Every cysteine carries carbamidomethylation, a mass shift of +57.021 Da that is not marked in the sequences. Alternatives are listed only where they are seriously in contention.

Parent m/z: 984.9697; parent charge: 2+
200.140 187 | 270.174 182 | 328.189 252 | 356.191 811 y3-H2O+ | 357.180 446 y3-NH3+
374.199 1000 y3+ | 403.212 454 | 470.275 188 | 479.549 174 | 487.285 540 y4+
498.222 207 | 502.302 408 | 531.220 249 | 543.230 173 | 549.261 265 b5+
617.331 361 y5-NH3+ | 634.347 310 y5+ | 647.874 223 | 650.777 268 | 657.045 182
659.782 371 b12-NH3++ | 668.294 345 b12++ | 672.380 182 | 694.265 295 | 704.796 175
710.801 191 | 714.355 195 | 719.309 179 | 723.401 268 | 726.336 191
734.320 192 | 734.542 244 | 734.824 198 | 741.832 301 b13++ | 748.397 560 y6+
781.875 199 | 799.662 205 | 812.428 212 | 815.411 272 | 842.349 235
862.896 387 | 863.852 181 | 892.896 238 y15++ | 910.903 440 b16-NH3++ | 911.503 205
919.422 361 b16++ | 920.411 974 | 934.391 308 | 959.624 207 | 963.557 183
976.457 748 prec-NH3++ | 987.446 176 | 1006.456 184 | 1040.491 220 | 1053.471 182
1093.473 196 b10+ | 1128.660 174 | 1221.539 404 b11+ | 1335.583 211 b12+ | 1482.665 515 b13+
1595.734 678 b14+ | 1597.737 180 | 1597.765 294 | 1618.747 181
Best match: LAYSNGKDDEQNFIQNL (99%)
Bonds covered: 8 of 16
Protein: Exportin-1 (XPO1, O14980)
Precursor neutral mass: 1967.925 Da
Termini: one end was not made by the enzyme

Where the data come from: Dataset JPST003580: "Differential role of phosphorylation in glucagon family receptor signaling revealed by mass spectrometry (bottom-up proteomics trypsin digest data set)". The sample was obtained from Homo sapiens. The sample: strain: FreeStyle 293-F; material: cells; treatment: glucagon (1-29); dose: 1 µM; time: 10 min. Proteins were subjected to digestion with trypsin.